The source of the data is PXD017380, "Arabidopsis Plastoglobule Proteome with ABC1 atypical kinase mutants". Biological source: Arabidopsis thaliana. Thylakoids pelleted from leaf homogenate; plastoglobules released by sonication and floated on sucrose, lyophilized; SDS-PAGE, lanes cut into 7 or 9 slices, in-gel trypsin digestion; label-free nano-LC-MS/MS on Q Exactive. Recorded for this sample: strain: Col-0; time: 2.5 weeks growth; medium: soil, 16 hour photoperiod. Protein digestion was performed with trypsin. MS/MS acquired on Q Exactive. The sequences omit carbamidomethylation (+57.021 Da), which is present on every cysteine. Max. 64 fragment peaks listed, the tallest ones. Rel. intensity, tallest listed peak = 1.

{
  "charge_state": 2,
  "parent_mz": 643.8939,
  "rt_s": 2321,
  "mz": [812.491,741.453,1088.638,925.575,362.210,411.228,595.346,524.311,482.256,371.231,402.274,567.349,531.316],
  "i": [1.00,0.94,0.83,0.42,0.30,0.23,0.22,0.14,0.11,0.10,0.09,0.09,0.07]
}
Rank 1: VVYIAPLEAIAK (high, 99%)
Elemental formula: C62H103N13O16; Matched intensity: 96%; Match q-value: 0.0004
Identified fragments: b3 362.21 | y7++ 371.23 | y4 402.27 | internal-APLE 411.23 | internal-PLEAI 524.31 | y5 531.32 | internal-PLEAIA 595.35 | y7 741.45 | y8 812.49 | y9 925.58 | y10 1088.64